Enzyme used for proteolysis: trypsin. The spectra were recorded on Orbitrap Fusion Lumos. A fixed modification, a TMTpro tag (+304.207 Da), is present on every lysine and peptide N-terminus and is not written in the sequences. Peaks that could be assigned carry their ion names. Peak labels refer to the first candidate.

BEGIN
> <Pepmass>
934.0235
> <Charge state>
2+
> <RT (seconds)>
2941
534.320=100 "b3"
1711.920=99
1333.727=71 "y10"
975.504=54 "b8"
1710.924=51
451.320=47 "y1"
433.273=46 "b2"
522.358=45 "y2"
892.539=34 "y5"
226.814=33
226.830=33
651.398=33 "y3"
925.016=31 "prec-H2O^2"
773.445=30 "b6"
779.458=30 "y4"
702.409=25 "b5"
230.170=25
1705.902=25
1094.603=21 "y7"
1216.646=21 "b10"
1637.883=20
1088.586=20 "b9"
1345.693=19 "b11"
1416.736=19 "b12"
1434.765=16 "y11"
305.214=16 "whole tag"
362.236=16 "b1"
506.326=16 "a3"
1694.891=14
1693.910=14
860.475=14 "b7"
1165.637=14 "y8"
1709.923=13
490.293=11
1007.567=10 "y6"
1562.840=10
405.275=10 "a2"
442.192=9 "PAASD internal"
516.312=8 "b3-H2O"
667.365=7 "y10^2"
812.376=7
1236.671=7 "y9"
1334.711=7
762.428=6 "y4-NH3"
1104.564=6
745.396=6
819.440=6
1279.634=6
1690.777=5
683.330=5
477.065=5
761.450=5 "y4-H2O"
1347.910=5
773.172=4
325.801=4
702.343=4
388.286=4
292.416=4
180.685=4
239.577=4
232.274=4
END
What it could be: {"GATPAASDIQEAK": 0.99}
Formula: C68[13C]14H137N17[15N]4O27
Precursor error: -1.0 ppm
Intensity explained: 65%
Bond coverage: 12 of 12
Order taken from the database: none